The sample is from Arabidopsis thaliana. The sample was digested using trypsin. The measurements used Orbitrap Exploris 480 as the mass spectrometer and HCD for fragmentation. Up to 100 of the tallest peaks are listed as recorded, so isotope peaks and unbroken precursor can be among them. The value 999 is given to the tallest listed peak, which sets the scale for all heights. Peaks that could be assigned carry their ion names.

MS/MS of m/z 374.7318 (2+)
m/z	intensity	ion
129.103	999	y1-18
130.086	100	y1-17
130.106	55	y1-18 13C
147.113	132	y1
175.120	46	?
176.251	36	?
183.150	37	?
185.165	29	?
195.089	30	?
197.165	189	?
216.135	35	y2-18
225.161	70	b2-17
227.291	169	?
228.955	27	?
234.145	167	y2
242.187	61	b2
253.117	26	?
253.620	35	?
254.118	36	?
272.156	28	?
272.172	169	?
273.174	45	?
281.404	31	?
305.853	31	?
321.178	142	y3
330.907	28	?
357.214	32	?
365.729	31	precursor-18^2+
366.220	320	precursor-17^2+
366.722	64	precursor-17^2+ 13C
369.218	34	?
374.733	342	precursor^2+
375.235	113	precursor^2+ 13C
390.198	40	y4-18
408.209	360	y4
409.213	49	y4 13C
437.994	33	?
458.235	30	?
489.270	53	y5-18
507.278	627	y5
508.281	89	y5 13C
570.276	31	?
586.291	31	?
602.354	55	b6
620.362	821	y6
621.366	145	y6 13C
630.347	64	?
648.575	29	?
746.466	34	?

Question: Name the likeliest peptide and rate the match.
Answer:
1) KLVSSSK, 0.99

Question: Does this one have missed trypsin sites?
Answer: Cleavage did not occur after K1; the total is 1.

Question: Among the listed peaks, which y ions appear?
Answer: y1, y2, y3, y4, y5 and y6.